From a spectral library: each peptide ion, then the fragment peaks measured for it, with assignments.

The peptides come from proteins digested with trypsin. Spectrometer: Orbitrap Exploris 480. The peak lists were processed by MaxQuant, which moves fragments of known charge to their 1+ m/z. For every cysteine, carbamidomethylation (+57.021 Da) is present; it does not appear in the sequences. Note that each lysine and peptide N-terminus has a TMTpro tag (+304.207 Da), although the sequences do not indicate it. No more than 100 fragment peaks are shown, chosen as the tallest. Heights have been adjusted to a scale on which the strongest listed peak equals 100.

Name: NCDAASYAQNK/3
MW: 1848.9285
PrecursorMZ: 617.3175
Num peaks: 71
110.071 6
111.400 3
113.089 3
136.075 100 Imm-Y
150.172 3
150.303 3
173.140 3
175.118 3
183.076 3
193.934 3
194.647 4
200.102 6 internal-AQ
210.025 7
210.132 4
211.143 4
212.102 6
214.579 2
223.107 9 internal-SY-CO
226.082 6
227.083 29
230.170 26
232.176 3
241.157 3
251.102 4 internal-SY
259.168 5
285.266 3
290.147 16
302.155 8
305.214 19 tag ion
320.224 4
321.208 6
323.224 13
327.905 3
338.208 12
339.147 3
360.176 3
365.281 3
383.179 19
388.286 12
402.511 3
405.459 3
418.697 4
419.256 15 b1
451.319 38 y1
453.207 7
488.278 7
510.802 11
548.335 6 y2-NH3
560.277 8
565.362 48 y2
576.324 5
579.286 7 b2
603.869 3
608.370 8
634.369 3
674.437 3
676.393 12 y3-NH3
693.419 15 y3
694.312 94 b3
736.423 13
737.358 4 a4
747.431 3 y4-NH3
764.458 12 y4
765.350 26 b4
808.390 3 a5
836.386 15 b5
905.408 55 b6-H2O
923.419 32 b6
1077.577 4
1233.751 49
1823.089 3
ID confidence: 0.99

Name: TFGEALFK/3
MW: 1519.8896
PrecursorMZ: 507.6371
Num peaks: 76
111.044 3
113.099 1
114.219 1
115.580 8
116.070 2
119.842 1
120.080 74 Imm-F
137.593 2
155.070 2
157.133 6 internal-AL-CO
175.156 3
177.112 2
178.122 3
185.128 2 internal-AL
186.127 1
187.071 4 internal-GE
197.700 1
211.625 2
227.082 14
230.152 5
230.170 17
232.176 3
233.165 5
248.164 13
266.302 2
287.148 1
292.190 5
299.698 3 y2²⁺
305.214 11 tag ion
305.679 4
320.225 19
321.208 3
323.224 4
336.220 3
342.229 1
362.236 1
388.251 3
388.286 3
398.276 1
401.786 1
406.262 16 b1
434.292 1 y1-NH3
451.319 78 y1
468.359 1
494.313 3
535.318 2 b2-H2O
553.329 18 b2
575.579 1
598.387 77 y2
610.351 30 b3
618.382 2
662.413 4
675.445 1
680.419 3
706.438 5
711.399 12 a4
711.472 6 y3
724.445 2
739.393 100 b4
750.462 11
765.576 1
768.472 2
782.435 9 a5
792.416 3 b5-H2O
794.486 8
810.431 67 b5
812.500 3
838.515 6
882.540 3
923.514 6 b6
944.577 7
1035.752 1
1041.335 1
1067.043 1
1101.140 1
1471.896 1
ID confidence: 0.99

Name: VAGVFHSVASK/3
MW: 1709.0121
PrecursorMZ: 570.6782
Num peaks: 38
110.071 100 Imm-H
120.080 18 Imm-F
147.543 5
149.616 5
154.375 5
164.622 6
221.809 6
227.077 44
230.170 10
259.676 5
314.981 5
323.225 6
347.353 5
352.006 5
404.282 15 b1
408.982 5
419.776 5
425.238 12
444.275 11
451.320 17 y1
457.211 13
458.272 11 b6²⁺
473.208 6
492.782 16 b7-H2O²⁺
524.972 5
532.340 12 b3
538.351 15 y2
609.388 28 y3
631.409 44 b4
708.458 12 y4
750.481 9 a5
778.476 49 b5
795.488 10 y5
844.108 5
1002.568 19 b7
1097.198 6
1483.286 6
1741.399 6
ID confidence: 0.99

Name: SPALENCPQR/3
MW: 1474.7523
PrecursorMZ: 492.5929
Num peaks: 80
110.071 6
120.081 14
136.075 7
141.129 2
142.132 4
147.079 4
150.092 6
154.223 2
158.092 2 y1-NH3
160.042 2
163.682 2
163.765 2
167.119 3
168.103 3
173.061 2
174.631 5
175.119 20 y1
176.071 3
191.389 2
196.100 6
200.141 2
210.025 4
226.082 4
227.081 13
230.168 5
231.156 4
236.148 3
241.149 3
245.152 2
263.167 3
296.233 10
298.239 7
305.214 12 tag ion
318.209 5
320.225 38
321.211 11
322.241 5
323.225 70
329.194 6
332.225 6
333.208 6
336.223 100
383.203 8 y3-NH3
387.757 3
388.267 3
392.246 36 b1
395.277 4
395.775 10
400.229 16 y3
417.278 2
419.257 5
425.239 2
451.318 5
498.254 5
532.341 10 a3
550.326 3
560.260 6 y4
560.336 58 b3
563.207 6
574.571 2
614.311 2
645.427 3 a4
657.278 2 y5-NH3
661.357 10
673.419 17 b4
674.303 23 y5
711.983 2
785.336 2 y6-H2O
786.323 2 y6-NH3
791.535 24
803.345 17 y6
803.469 3
814.316 2
825.420 3
829.437 4
830.438 7
885.571 2
1205.393 2
1327.467 2
1455.306 2
ID confidence: 0.99

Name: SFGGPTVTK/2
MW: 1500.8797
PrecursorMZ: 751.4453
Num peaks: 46
114.696 2
119.808 2
145.162 2
178.052 3
184.185 2
196.208 3
210.025 3
227.080 27
230.170 23
232.176 3
248.193 2
264.233 2
286.706 2
305.214 11 tag ion
323.225 4
388.288 3
392.245 17 b1
451.319 15 y1
458.236 2
511.318 5 a2
539.314 7 b2
552.366 18 y2
573.863 3
596.335 6 b3
620.327 2
651.433 8 y3
653.357 10 b4
667.676 2
733.497 4
742.439 2 p-H2O²⁺
788.264 2
808.444 3
849.534 8 y5
851.455 11 b6
878.155 2
906.554 4 y6
922.526 4 a7
950.521 11 b7
963.575 8 y7
1110.640 3 y8
1272.722 5
1328.743 5
1341.733 2
1342.747 21
1345.756 100
1501.882 80 p
ID confidence: 0.99